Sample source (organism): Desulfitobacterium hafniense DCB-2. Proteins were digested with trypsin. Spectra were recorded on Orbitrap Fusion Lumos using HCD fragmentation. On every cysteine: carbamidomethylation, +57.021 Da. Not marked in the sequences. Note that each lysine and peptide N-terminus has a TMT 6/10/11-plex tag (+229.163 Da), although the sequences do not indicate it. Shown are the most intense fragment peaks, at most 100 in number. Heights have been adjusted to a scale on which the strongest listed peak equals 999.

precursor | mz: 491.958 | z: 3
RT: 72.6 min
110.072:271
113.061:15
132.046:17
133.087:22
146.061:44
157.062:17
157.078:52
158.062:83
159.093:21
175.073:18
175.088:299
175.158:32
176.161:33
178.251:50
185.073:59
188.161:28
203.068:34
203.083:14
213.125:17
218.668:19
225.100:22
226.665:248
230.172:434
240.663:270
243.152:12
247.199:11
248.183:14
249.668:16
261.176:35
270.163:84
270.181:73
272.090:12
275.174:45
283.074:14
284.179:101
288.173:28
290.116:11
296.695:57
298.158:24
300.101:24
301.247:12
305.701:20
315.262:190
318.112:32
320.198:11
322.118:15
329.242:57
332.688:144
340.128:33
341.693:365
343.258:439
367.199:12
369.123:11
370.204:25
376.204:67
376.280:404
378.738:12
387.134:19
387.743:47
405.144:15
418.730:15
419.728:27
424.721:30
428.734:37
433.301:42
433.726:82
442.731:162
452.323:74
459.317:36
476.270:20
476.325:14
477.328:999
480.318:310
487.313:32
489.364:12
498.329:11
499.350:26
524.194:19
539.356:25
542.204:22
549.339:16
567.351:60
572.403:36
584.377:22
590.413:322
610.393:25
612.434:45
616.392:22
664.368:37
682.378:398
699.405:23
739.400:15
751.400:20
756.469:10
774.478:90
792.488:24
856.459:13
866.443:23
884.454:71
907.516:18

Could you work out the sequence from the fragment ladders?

Precursor: m/z 491.958; charge: 3+; neutral mass: 1472.852 Da.

y ions in order from the C-terminus, measured from water plus a proton (19.018):
y1 376.280: +357.262 = K(+229.16)
y2 477.328: +101.048 = T
y3 590.413: +113.085 = L/I
y? 792.488: +202.075 = a gap consistent with A + M, or D + S
y? 907.516: +115.028 = D
Subtracting the last y ion from MH+: 566.34 = a gap of unknown composition

b series from the N-terminal end, starting value H+ (1.007):
b1 343.258: +342.251 = L/I with the terminal +229.16
b2 480.318: +137.060 = H
b3 567.351: +87.033 = S
b4 682.378: +115.027 = D
b? 884.454: +202.076 = a gap consistent with A + M, or D + S, or T + T
Final b -> MH+ less water: 571.39 = a gap of unknown composition

Result: LHSD(202.076 Da)LTK, incomplete where a mass is shown. Read L as L or I.

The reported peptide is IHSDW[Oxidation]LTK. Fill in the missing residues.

W[Oxidation] weighs 202.074, for the gap of 202.076.
Peptide mass: 1472.839 Da (calculated).

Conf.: strong, 90%
Ion assignments: 376.28 is y1, 477.33 is y2, 590.41 is y3, 792.49 is y4, 907.52 is y5, 343.26 is b1, 480.32 is b2, 240.66 is b2^2, 567.35 is b3, 284.18 is b3^2, 682.38 is b4, 341.69 is b4^2, 884.45 is b5, 442.73 is b5^2, 459.32 is y2-18, 572.40 is y3-18, 774.48 is y4-18, 387.74 is y4-18^2, 549.34 is b3-18, 275.17 is b3-18^2, 664.37 is b4-18, 332.69 is b4-18^2, 866.44 is b5-18, 433.73 is b5-18^2, 315.26 is a1, 452.32 is a2, 539.36 is a3, 856.46 is a5, 175.07 is internal-SD-28, 203.07 is internal-SD, 225.10 is internal-HS, 290.12 is internal-DW[Oxidation]-28, 318.11 is internal-DW[Oxidation], 322.12 is internal-HSD-18, 340.13 is internal-HSD, 387.13 is internal-SDW[Oxidation]-18, 405.14 is internal-SDW[Oxidation], 542.20 is internal-HSDW[Oxidation], 110.07 is H immonium, 159.09 is W immonium, 230.17 is whole tag